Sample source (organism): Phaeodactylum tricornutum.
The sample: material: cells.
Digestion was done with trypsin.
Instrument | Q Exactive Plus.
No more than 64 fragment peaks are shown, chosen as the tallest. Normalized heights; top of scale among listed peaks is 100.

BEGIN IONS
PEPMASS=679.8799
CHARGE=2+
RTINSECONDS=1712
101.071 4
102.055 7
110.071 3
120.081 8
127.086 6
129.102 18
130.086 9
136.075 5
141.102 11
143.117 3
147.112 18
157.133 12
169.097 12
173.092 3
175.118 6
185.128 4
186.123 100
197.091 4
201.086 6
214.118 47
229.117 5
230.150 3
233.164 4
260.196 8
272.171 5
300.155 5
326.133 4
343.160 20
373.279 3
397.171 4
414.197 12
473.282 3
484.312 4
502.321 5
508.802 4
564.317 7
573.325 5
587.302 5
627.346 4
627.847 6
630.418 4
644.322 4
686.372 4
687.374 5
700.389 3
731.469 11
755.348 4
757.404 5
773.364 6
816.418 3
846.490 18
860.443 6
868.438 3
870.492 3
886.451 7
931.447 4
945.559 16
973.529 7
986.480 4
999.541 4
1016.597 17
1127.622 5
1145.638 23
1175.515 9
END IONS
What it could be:
1. NVEAVDTKEIIK	firm
Monoisotopic mass: 1357.7453 Da
Explained intensity: 69%
Cleavages seen: 10 of 11
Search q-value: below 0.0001
Precursor neutral mass: 1357.745 Da
Residues whose order the peaks leave open: N1-V2
Peak identities:
Imm-E 102.055
y1-H2O+ 129.102
y1-NH3+ 130.086
y1+ 147.112
int(EA-CO) 173.092
a2+ 186.123
b2-NH3+ 197.091
int(EA) 201.086
b2+ 214.118
int(VE) 229.117
int(TK) 230.150
y2+ 260.196
int(VEA) 300.155
b3-NH3+ 326.133
b3+ 343.160
y3+ 373.279
b4-NH3+ 397.171
b4+ 414.197
y8++ 473.282
y4-H2O+ 484.312
y4+ 502.321
y9++ 508.802
y10-H2O++ 564.317
y10++ 573.325
y5+ 630.418
y6+ 731.469
y7+ 846.490
y8+ 945.559
b9+ 986.480
y9+ 1016.597
y10-H2O+ 1127.622
y10+ 1145.638